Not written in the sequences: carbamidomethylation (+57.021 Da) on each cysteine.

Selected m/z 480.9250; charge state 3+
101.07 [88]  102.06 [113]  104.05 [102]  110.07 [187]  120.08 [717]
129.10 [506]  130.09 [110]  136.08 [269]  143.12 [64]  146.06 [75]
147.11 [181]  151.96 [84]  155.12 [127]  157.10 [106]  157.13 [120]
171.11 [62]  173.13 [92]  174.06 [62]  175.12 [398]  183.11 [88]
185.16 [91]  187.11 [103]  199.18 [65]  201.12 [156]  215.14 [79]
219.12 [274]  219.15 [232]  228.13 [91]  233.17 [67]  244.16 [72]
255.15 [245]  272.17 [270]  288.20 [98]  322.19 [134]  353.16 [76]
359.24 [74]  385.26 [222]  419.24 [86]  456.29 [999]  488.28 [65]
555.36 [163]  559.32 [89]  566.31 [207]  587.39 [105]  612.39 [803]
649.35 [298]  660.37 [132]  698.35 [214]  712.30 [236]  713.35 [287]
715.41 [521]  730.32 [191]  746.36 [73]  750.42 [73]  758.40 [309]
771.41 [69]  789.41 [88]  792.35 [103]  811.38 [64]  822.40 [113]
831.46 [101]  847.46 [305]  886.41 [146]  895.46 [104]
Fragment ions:
imm E	102.06
imm H	110.07
imm F	120.08
y1	175.12
GVA internal	228.13
y2-NH3	255.15
y2	272.17
b3	353.16
y3	385.26
y4	456.29
y5	555.36
y6	612.39
b6-H2O	712.30
b6	730.32
b7-H2O	811.38
b8	886.41
ID: NTHEFTVGVALPR (99%)
Elemental formula: C64H101N19O19
Theoretical neutral mass: 1439.7521 Da
Precursor mass error: +0.7 ppm
Bonds covered: 8 of 12
Protein match: Chaperone protein DNAJ, putative (Tb09.211.1550, Q38E01)
Protein's organism: Trypanosoma brucei

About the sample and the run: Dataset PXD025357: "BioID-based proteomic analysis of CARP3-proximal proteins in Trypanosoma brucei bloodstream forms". The sample under study is from Trypanosoma brucei. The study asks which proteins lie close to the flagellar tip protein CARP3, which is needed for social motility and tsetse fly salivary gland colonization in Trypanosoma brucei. Protein digestion was performed with trypsin. MS used: Q Exactive. Note that fragments of known charge are reported as if singly charged.